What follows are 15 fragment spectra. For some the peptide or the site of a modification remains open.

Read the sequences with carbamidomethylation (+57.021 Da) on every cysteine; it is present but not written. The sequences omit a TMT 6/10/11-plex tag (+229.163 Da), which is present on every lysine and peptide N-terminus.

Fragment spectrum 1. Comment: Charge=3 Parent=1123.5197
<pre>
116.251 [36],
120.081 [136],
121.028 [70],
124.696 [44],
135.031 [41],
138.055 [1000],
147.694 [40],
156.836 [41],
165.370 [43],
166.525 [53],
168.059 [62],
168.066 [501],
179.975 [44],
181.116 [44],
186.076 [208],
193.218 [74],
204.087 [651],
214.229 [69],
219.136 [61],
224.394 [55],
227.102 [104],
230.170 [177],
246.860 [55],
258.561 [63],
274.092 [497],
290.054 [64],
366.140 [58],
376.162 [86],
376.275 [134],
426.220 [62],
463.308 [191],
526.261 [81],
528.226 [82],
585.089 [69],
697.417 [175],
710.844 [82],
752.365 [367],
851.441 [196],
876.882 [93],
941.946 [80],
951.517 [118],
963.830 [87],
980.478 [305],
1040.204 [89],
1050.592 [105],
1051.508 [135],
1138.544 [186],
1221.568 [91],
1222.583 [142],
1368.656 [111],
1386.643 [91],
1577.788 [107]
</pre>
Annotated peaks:
120.081,imm(F)
230.170,tag ion
376.275,y1
463.308,y2
528.226,internal PESVD
697.417,y4
752.365,b4
851.441,b5
951.517,y8-H3PO4
980.478,b6
1050.592,y9-H3PO4
1051.508,b7
1138.544,b8
1221.568,b9-H2O
1368.656,b10-H2O
Peptide call: ETYEVEASTFCFPESVDVGGAS[+79.9663]PHSK 90%
PTMs: phosphorylation on S22
Precursor mass error: +0.3 ppm
Protein match: Cerebral cavernous malformations 2 protein (CCM2, Q9BSQ5)

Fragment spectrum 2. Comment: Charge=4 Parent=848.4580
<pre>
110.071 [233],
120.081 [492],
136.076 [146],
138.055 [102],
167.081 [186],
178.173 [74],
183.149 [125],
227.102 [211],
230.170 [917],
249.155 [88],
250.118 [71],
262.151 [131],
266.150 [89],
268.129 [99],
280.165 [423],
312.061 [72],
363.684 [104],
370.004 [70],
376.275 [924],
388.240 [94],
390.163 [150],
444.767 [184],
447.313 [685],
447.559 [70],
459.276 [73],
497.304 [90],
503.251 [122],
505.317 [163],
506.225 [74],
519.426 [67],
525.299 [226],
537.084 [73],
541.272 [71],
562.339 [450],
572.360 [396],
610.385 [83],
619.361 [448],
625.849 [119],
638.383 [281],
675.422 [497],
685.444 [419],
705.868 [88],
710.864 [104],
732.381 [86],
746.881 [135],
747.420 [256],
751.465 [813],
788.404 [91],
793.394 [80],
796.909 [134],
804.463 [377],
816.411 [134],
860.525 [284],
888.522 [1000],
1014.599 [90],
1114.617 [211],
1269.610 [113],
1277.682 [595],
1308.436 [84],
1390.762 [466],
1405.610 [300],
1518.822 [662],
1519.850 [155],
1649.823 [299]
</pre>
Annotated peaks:
110.071,imm(H)
136.076,imm(Y)
227.102,internal PE
230.170,tag ion
376.275,y1
388.240,b2
390.163,internal PEY
444.767,b6(2+)
447.313,y2
459.276,y6(2+)
497.304,a3
503.251,internal PEYL
525.299,b3
562.339,y3
610.385,a4
638.383,b4
675.422,y4
751.465,b5
804.463,y5
860.525,a6
888.522,b6
1014.599,y7
1114.617,b8
1277.682,b9
1390.762,b10
1518.822,b11
Peptide call: TGHILHPEYLQPLPSTPVS[+79.9663]PIELDAK 50%; TGHILHPEYLQPLPST[+79.9663]PVSPIELDAK 35%; TGHILHPEYLQPLPS[+79.9663]TPVSPIELDAK 15%
Localization is not certain.
Protein match: Zinc finger protein 503 (ZNF503, Q96F45)

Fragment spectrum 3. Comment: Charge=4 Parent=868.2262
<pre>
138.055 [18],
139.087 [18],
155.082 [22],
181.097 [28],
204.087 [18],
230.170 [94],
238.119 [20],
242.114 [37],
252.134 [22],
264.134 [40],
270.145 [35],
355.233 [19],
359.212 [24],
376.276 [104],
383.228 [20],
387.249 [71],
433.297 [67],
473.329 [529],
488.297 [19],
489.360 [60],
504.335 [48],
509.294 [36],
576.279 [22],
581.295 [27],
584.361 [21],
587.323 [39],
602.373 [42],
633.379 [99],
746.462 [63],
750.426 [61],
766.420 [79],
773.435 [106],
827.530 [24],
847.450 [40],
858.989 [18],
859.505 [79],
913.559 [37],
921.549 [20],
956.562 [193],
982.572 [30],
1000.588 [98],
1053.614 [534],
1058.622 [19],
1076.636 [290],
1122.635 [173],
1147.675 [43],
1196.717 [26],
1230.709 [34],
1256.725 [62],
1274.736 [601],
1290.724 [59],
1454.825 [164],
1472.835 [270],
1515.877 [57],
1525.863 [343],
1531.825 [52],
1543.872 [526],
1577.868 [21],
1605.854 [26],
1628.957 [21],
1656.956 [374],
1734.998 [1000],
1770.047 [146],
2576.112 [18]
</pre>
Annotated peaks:
155.082,internal PG
230.170,tag ion
242.114,internal PGS
252.134,internal PPG
270.145,internal PTA
376.276,y1
383.228,internal PTAI
387.249,b3(2+)
473.329,y2
488.297,b5(2+)
581.295,internal PPGSLE
584.361,y3-H2O
602.373,y3
766.420,y14-H3PO4(2+)
859.505,y6
956.562,y7
1053.614,y8
1058.622,b6-H2O
1076.636,b6
1122.635,y9-H3PO4
1256.725,b8-H2O
1274.736,b8
1290.724,y11-H3PO4
1454.825,b10-H2O
1472.835,b10
1515.877,a11
1525.863,b11-H2O
1531.825,y14-H3PO4
1543.872,b11
1628.957,a12
1656.956,b12
1770.047,b13
Peptide call: KADTTTPTPTAILAPGSPAS[+79.9663]PPGSLEPK 95%
PTMs: phosphorylation on S20
Precursor mass error: +0.9 ppm
Protein match: Bromodomain-containing protein 2 (BRD2, P25440)

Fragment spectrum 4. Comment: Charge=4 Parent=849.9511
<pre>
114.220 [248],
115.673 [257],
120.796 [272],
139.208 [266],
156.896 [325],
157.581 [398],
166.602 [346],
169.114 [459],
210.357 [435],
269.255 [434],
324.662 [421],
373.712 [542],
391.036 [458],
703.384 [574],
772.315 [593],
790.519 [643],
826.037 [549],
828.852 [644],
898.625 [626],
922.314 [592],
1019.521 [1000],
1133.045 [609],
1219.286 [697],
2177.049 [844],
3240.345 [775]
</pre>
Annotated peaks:
703.384,b5
790.519,y5
1019.521,b9
Peptide call: LGTSDATGSLQGDSMTETVAENIVTSILK 60%

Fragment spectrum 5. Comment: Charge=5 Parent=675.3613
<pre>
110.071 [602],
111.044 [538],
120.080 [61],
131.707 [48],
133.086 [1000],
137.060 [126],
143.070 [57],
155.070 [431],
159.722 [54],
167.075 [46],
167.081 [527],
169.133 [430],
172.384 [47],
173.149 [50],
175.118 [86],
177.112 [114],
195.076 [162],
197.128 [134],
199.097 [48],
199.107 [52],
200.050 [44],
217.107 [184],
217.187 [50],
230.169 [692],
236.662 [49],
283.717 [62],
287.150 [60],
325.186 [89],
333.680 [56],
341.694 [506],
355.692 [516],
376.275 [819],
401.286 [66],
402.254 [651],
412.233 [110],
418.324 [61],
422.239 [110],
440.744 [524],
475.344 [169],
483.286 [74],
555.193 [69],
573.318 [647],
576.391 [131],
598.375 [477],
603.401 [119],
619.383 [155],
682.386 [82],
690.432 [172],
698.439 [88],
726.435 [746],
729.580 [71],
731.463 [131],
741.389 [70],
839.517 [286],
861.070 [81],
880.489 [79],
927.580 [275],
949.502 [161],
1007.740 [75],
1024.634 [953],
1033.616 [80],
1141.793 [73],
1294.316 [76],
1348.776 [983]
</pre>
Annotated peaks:
110.071,imm(H)
230.169,tag ion
325.186,internal PVQ
376.275,y1
402.254,b2
422.239,internal PPVQ
475.344,y2
598.375,b4
603.401,y3
698.439,a5
726.435,b5
731.463,y4
839.517,b6
927.580,y6
1024.634,y7
Peptide call: ATPVQLPS[+79.9663]PPCTSSPVVPSHPPVQQVK 65%; ATPVQLPSPPCTSS[+79.9663]PVVPSHPPVQQVK 10%; ATPVQLPSPPCTSSPVVPS[+79.9663]HPPVQQVK 5%
Localization is not certain.
Protein match: Nuclear receptor coactivator 6 (NCOA6, Q14686)

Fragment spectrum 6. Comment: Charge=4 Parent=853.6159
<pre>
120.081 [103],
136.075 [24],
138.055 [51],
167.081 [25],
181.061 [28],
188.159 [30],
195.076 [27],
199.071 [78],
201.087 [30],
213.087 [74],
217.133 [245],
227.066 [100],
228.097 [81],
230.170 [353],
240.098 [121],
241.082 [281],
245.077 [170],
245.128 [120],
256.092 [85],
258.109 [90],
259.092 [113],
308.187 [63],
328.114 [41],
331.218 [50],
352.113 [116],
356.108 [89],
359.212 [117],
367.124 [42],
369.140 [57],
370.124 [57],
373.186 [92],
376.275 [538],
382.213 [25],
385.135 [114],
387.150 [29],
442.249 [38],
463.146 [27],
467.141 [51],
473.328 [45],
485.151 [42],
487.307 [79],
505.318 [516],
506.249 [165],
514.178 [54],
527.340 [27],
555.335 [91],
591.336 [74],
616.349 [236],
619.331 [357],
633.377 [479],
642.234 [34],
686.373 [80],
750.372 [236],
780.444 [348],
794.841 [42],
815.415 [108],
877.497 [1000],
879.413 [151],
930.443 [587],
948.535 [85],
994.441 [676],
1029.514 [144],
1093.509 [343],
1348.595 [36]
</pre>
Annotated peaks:
120.081,imm(F)
201.087,internal EA
217.133,internal PF-CO
227.066,internal ED-H2O
230.170,tag ion
240.098,internal EQ-H2O
241.082,internal EE-H2O
245.077,internal ED
245.128,internal PF
258.109,internal EQ
259.092,internal EE
308.187,y3-H2O(2+)
331.218,a1
359.212,b1
369.140,internal EEQ-H2O
373.186,internal PFQ
376.275,y1
382.213,y4-NH3(2+)
387.150,internal EEQ
442.249,b2-CH4SO
487.307,y2-H2O
505.318,y2
506.249,b2
555.335,b3-CH4SO
591.336,a3
616.349,y3-NH3
619.331,b3
633.377,y3
686.373,b4-CH4SO
750.372,b4
780.444,y4
815.415,b5-CH4SO
877.497,y5
879.413,b5
930.443,b6-CH4SO
948.535,y6
994.441,b6
1029.514,b7-CH4SO
1093.509,b7
1348.595,b10-H3PO4
Peptide call: EM[+15.9949]LMEDVGS[+79.9663]EEEQEEEDEAPFQEK 99%
PTMs: oxidation on M2 and phosphorylation on S9
Precursor mass error: -0.1 ppm
Protein match: Nuclear ubiquitous casein and cyclin-dependent kinase substrate 1 (NUCKS1, Q9H1E3)

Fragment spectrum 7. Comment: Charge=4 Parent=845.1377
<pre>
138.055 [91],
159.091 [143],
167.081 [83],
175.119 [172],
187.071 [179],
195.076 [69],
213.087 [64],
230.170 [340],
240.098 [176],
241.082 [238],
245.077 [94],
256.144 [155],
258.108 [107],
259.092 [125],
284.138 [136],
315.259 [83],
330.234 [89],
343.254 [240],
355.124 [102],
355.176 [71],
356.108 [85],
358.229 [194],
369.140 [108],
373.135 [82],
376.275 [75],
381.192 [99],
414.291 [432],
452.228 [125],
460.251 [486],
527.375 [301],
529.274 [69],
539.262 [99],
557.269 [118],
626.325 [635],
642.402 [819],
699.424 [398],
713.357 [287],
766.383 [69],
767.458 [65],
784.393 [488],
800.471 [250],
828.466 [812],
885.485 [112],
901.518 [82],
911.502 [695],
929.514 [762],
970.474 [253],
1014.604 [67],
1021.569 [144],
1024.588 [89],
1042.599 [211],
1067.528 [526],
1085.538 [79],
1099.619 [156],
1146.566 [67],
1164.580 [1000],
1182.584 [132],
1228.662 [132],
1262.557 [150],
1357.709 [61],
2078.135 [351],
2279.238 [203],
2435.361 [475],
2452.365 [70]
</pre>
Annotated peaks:
159.091,imm(W)
175.119,y1
187.071,internal GE
230.170,tag ion
240.098,internal EQ-H2O
241.082,internal EE-H2O
245.077,internal ED
256.144,internal PW-CO
258.108,internal EQ
259.092,internal EE
284.138,internal PW
315.259,a1
343.254,b1
355.124,internal QED-H2O
355.176,internal PWA
373.135,internal QED
381.192,internal PPW
414.291,b2
452.228,internal PPWA
460.251,y4
527.375,b3
529.274,y5-H3PO4
539.262,internal PPWAS
626.325,y6-H3PO4
642.402,b4
699.424,b5
713.357,y7-H3PO4
784.393,y8-H3PO4
800.471,a6
828.466,b6
901.518,a7
911.502,b7-H2O
929.514,b7
970.474,y9-H3PO4
1014.604,a8
1024.588,b8-H2O
1042.599,b8
1067.528,y10-H3PO4
1099.619,b9
1164.580,y11-H3PO4
1228.662,b10
1262.557,y11
1357.709,b11
Peptide call: LALDGETLGEEEQEDEQPPWASPS[+79.9663]PTSR 99%
PTMs: phosphorylation on S24
Precursor mass error: +0.9 ppm
Protein match: Protein scribble homolog (SCRIB, Q14160)

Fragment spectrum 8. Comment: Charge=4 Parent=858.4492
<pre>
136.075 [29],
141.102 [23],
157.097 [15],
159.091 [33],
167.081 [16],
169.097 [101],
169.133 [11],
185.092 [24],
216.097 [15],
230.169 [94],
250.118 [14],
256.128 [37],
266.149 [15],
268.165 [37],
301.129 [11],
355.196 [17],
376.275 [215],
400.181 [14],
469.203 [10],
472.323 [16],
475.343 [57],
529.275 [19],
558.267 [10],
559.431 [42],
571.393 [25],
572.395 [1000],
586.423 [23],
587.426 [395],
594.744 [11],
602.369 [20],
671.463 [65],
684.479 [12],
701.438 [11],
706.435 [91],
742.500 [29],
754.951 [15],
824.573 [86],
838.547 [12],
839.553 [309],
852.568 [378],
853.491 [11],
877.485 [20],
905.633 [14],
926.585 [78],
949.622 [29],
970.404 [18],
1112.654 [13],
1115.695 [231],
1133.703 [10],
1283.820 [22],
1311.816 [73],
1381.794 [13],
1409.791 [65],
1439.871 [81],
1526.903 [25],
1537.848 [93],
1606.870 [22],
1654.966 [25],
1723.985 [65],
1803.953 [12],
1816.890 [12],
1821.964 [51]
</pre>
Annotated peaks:
141.102,internal PA-CO
157.097,internal PS-CO
159.091,imm(W)
167.081,internal PS-H2O
169.097,internal PA
185.092,internal PS
216.097,internal QS
230.169,tag ion
256.128,internal SPA
266.149,internal PPA
268.165,internal PAV
301.129,internal NW
355.196,internal SPAV
376.275,y1
400.181,internal PSTN
475.343,y2
559.431,a1
572.395,y3
587.426,b1
671.463,y4
684.479,b2
742.500,y5
824.573,a4
839.553,y6
852.568,b4
926.585,y7
949.622,b5
1112.654,y8
1115.695,b7-H3PO4
1311.816,b9-H3PO4
1381.794,a9
1409.791,b9
1439.871,b10-H3PO4
1526.903,b11-H3PO4
1537.848,b10
1606.870,b11-H2O
1654.966,b12-H3PO4
1821.964,b13-H3PO4
Peptide call: KPPAPPS[+79.9663]PVQSQS[+79.9663]PSTNWSPAVPVK 90%
PTMs: phosphorylation on S7 and phosphorylation on S13
Precursor mass error: -0.9 ppm
Protein match: Serine/arginine repetitive matrix protein 1 (SRRM1, Q8IYB3)

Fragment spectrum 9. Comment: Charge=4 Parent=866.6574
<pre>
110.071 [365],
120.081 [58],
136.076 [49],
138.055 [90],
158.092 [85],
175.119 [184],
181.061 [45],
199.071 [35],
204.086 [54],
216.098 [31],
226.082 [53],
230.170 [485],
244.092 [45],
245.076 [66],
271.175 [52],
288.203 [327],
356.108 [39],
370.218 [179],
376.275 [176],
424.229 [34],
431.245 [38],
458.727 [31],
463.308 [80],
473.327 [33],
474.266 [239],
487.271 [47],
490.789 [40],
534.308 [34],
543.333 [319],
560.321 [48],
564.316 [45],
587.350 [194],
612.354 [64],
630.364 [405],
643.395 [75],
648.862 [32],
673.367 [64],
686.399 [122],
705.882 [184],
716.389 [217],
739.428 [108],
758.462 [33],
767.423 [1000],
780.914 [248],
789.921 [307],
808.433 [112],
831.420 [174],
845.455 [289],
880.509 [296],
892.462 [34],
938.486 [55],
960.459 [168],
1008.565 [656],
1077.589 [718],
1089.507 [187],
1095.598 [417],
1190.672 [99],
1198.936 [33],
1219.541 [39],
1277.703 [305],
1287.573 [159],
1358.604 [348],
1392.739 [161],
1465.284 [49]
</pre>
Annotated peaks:
110.071,imm(H)
158.092,y1-NH3
175.119,y1
216.098,internal QS
226.082,internal NE-H2O
230.170,tag ion
244.092,internal NE
245.076,internal ED
271.175,y2-NH3
288.203,y2
474.266,y4
543.333,b3
587.350,y5
612.354,b4-H2O
630.364,b4
716.389,y6
739.428,a5
767.423,b5
831.420,y7
880.509,b6
960.459,y8
1008.565,b7
1077.589,b8-H2O
1089.507,y9
1095.598,b8
1190.672,b9-H2O
1277.703,b10-H2O
1287.573,y11-H3PO4
1358.604,y12-H3PO4
1392.739,b11-NH3
Peptide call: IAESHLQSISNLNENQAS[+79.9663]EEEDELGELR 98%
PTMs: phosphorylation on S18
Precursor mass error: +0.4 ppm
Protein match: Protein phosphatase 1 regulatory subunit 1B (PPP1R1B, Q9UD71)

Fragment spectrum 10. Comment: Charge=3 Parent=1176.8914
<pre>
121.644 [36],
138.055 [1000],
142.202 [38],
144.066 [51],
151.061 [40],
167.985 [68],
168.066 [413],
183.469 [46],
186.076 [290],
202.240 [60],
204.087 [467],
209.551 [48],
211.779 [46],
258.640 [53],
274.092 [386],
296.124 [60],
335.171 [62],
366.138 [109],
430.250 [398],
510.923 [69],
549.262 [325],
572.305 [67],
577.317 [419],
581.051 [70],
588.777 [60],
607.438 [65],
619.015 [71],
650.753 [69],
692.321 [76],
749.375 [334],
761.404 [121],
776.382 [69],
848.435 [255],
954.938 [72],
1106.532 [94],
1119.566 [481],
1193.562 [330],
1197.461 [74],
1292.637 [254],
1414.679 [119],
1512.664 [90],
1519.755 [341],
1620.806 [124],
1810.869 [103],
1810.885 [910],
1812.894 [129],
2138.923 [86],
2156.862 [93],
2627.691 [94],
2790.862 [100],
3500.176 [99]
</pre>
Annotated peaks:
430.250,b2
549.262,y5
577.317,b3
749.375,y7
761.404,b5
848.435,b6
954.938,y18(2+)
1106.532,b9
1119.566,y11
1193.562,b10
1292.637,b11
1414.679,y14-H3PO4
1512.664,y14
1519.755,b13
1620.806,b14
1810.885,y18-H3PO4
Peptide call: AEFPSSGSNSVLNTPPTTPES[+79.9663]PSSVTVTEGSR 85%
PTMs: phosphorylation on S21
Precursor mass error: +0.5 ppm
Protein match: AT-rich interactive domain-containing protein 4B (ARID4B, Q4LE39)

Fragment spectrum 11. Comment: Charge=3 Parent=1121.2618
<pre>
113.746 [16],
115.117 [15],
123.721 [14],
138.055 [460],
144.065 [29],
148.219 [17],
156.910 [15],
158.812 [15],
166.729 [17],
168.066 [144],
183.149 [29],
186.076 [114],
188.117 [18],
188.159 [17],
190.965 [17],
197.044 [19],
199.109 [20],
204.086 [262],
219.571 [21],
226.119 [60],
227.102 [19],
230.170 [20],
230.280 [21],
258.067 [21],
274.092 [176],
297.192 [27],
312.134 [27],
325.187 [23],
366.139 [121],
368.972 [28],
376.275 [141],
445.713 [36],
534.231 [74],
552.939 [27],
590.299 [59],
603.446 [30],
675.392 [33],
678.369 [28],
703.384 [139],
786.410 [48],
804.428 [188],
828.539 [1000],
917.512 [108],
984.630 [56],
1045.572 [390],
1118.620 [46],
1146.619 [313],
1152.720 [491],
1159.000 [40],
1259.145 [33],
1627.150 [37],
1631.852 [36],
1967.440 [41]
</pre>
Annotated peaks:
199.109,internal TP
226.119,internal QP
227.102,internal PE
230.170,tag ion
325.187,internal PAGV
376.275,y1
590.299,b4
675.392,a5
703.384,b5
804.428,b6
828.539,y5
917.512,b7
984.630,y7
1045.572,b8
1118.620,a9
1146.619,b9
1152.720,y9
Peptide call: DGSTLTLQTPSS[+79.9663]PILCTQPAGVPEILK 65%; DGSTLTLQTPS[+79.9663]SPILCTQPAGVPEILK 15%; DGSTLTLQTPSSPILCT[+79.9663]QPAGVPEILK 10%
Localization is not certain.
Protein match: Nuclear factor of activated T-cells 5 (NFAT5, O94916)

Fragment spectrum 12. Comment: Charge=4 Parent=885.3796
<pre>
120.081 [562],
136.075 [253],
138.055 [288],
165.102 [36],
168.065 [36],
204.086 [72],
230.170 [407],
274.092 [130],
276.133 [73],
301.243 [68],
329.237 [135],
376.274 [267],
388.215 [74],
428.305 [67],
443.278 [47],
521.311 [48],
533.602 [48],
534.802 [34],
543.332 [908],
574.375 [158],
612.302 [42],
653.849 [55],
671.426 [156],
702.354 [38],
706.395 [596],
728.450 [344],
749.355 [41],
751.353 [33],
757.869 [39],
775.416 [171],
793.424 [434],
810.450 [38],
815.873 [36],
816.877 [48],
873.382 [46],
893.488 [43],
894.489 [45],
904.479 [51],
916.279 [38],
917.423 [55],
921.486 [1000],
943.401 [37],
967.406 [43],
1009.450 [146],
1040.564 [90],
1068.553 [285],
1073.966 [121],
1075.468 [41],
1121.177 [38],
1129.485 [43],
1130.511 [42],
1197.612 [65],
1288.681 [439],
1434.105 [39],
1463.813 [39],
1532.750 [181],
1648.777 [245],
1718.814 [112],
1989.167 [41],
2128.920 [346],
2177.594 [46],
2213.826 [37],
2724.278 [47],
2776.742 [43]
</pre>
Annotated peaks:
120.081,imm(F)
136.075,imm(Y)
230.170,tag ion
276.133,internal QF
301.243,a1
329.237,b1
376.274,y1
428.305,b2
534.802,y8-H3PO4(2+)
543.332,b3
574.375,y3
612.302,y9(2+)
671.426,y4
702.354,y11-H3PO4(2+)
706.395,b4
728.450,y5
751.353,y11(2+)
775.416,b5-H2O
793.424,b5
815.873,y12(2+)
873.382,y13(2+)
893.488,a6
894.489,a6 M+1
917.423,y15-H3PO4(2+)
921.486,b6
1040.564,a7
1068.553,b7
1288.681,y10-H3PO4
1532.750,y12-H3PO4
1718.814,y14-H3PO4
2213.826,y17
Peptide call: VVDYSQFQES[+79.9663]DDADEDYGRDS[+79.9663]GPPTK 99%
PTMs: phosphorylation on S10 and phosphorylation on S21
Precursor mass error: -0.3 ppm
Protein match: Nuclear ubiquitous casein and cyclin-dependent kinase substrate 1 (NUCKS1, Q9H1E3)

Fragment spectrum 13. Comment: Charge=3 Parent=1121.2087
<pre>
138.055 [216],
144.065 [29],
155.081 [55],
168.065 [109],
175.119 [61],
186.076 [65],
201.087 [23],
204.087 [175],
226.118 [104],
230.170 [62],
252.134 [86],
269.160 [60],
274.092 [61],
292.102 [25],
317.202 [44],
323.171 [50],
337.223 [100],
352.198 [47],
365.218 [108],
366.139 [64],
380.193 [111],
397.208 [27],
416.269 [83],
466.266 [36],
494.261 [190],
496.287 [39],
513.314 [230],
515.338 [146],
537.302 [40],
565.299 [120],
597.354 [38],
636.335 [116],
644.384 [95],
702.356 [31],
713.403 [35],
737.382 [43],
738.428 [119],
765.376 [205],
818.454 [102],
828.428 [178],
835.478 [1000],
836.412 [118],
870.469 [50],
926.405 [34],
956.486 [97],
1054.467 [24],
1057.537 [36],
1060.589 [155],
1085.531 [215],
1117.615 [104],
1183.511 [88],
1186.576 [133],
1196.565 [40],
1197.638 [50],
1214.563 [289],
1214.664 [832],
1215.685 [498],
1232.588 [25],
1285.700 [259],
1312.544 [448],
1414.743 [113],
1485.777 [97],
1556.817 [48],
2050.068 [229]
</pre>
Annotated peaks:
155.081,internal PG
175.119,y1
201.087,internal EA
226.118,internal PQ
230.170,tag ion
252.134,internal PPG
317.202,b1
323.171,internal PQP
365.218,internal PPGL
380.193,internal PGPQ
397.208,internal PGLE
416.269,b2
494.261,internal PPGLE
496.287,y4-NH3
513.314,y4
515.338,b3
565.299,internal PPGLEA
644.384,b4
713.403,b5-H3PO4
738.428,y6
818.454,y7-NH3
828.428,b6-H3PO4
835.478,y7
926.405,b6
956.486,b7-H3PO4
1054.467,b7
1060.589,y9
1085.531,b8-H3PO4
1117.615,y10
1183.511,b8
1197.638,y11-NH3
1214.563,b9-H3PO4
1214.664,y11
1285.700,y12
1312.544,b9
1414.743,y13
1485.777,y14
1556.817,y15
2050.068,y20
Peptide call: SVVES[+79.9663]DQEEPPGLEAAEAPGPQPPQPLQR 99%
PTMs: phosphorylation on S5
Precursor mass error: -1.0 ppm
Protein match: Serine/threonine-protein kinase WNK2 (WNK2, Q9Y3S1)

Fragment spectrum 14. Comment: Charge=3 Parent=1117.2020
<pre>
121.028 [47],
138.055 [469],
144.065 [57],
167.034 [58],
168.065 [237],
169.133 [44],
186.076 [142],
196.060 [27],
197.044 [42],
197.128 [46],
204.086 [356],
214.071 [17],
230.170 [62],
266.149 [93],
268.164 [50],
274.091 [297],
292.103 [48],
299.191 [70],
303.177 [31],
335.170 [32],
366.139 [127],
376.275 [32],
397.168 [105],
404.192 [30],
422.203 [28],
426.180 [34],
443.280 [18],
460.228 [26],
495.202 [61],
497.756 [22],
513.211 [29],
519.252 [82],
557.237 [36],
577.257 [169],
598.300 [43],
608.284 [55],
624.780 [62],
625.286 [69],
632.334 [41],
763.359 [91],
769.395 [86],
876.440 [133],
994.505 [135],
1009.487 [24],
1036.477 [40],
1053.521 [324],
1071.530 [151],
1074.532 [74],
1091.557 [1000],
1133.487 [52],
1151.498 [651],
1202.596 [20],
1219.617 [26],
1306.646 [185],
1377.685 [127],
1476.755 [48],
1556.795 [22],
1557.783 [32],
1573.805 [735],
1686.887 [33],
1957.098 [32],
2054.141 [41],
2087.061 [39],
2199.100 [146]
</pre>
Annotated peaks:
169.133,internal PV-CO
197.128,internal PV
230.170,tag ion
266.149,internal PPA
268.164,internal PVA
303.177,y3
397.168,b1
426.180,internal PPAC
460.228,internal PPQH
497.756,y9(2+)
513.211,internal PPACS
519.252,y5
557.237,internal PALCD
577.257,b3-H2O
632.334,y6
763.359,b5
769.395,y7
876.440,b6
994.505,y9
1036.477,b7
1053.521,b8-H3PO4
1074.532,y10-NH3
1091.557,y10
1133.487,b8-H2O
1151.498,b8
1202.596,y11-NH3
1219.617,y11
1306.646,y12
1377.685,y13
1476.755,y14
1573.805,y15
1686.887,y16
2199.100,y21
Peptide call: S[+79.9663]PTPALCDPPACSLPVASQPPQHLSEAGR 99%
PTMs: phosphorylation on S1
Precursor mass error: +0.2 ppm
Protein match: Arginine-glutamic acid dipeptide repeats protein (RERE, Q9P2R6)

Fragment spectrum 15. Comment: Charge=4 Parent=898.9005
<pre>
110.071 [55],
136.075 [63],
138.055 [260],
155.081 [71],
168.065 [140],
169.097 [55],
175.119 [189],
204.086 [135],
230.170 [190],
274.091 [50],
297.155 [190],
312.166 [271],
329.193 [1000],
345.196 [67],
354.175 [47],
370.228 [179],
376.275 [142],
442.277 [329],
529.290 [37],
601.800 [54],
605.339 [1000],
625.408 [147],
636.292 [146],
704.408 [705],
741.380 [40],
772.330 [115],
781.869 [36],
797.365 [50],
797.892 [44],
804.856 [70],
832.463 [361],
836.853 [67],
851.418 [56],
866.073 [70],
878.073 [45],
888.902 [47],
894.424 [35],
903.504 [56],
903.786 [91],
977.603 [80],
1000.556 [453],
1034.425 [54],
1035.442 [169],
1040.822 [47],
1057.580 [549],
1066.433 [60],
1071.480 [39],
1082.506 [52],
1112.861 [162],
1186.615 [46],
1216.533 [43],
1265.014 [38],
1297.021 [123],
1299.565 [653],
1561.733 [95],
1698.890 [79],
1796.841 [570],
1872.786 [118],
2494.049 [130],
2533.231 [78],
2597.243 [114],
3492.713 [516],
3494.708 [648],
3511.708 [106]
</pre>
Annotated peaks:
136.075,imm(Y)
155.081,internal GP
169.097,internal PA
175.119,y1
230.170,tag ion
297.155,internal PAQ
312.166,y3-NH3
329.193,y3
354.175,internal GPAQ
442.277,y4
529.290,y10(2+)
605.339,y5
625.408,b3-H3PO4
704.408,y6
772.330,b10(2+)
832.463,y7
836.853,b11(2+)
903.504,y8
1000.556,y9
1057.580,y10
1066.433,b16(2+)
1186.615,y11
1297.021,b21(2+)
1299.565,b8
1872.786,b13
Peptide call: RRT[+79.9663]CETGEPM[+15.9949]EAESGDTSSEGPAQVYLPGR 55%; RRTCET[+79.9663]GEPM[+15.9949]EAESGDTSSEGPAQVYLPGR 45%
Localization is not certain.
Protein match: Glutamate-rich WD repeat-containing protein 1 (GRWD1, Q9BQ67)

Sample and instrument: The sample was obtained from Homo sapiens. The study examines early signaling and protein abundance changes during epithelial-mesenchymal transition of human induced pluripotent stem cell-derived retinal pigment epithelium monolayers. EMT was induced by enzymatic dissociation or by co-treatment with TGF-beta and TNF-alpha, and the proteome and phosphoproteome were measured at 1 hour and 12 hours. Ten samples were multiplexed with TMT 10-plex. Digestion enzyme: trypsin. Mass spectrometer: Q Exactive. Fragment m/z values are singly charged equivalents where a charge could be assigned, and as recorded otherwise.